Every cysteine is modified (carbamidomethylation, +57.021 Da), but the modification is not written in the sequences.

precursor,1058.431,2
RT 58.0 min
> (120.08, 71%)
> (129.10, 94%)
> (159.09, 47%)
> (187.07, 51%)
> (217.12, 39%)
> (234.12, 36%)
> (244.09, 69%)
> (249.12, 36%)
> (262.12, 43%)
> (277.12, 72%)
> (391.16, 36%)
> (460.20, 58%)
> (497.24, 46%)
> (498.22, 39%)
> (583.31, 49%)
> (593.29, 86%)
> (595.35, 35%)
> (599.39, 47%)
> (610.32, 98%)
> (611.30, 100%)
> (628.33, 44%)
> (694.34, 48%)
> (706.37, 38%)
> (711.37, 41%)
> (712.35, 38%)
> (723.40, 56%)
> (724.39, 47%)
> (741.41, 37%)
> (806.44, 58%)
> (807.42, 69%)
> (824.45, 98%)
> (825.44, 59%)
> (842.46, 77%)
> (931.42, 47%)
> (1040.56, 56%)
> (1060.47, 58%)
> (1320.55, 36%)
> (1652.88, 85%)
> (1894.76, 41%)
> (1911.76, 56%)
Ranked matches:
1. TKDQNGTWEMESNENFEG, 0.60
Ions assigned: 120.08 [immonium F], 159.09 [immonium W], 187.07 [y2-H2O], 931.42 [b8], 1060.47 [b9], 1320.55 [b11], 1894.76 [b16-NH3], 1911.76 [b16]

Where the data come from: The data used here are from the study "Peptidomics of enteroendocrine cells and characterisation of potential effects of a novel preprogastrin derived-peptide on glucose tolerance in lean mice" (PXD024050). Species: Mus musculus. Peptidomics of mouse enteroendocrine cells (FACS-purified NeuroD1/YFP-positive cells), gastrointestinal tissue and primary intestinal culture supernatants to identify novel gut-derived peptides. Designs include regional comparison along the gut, basal versus forskolin/IBMX/glucose-stimulated secretion, and lean versus high fat diet-fed mice. Selected candidate peptides were then tested in vivo for effects on glucose tolerance. The peptides were measured without protease digestion. Instrument: Q Exactive.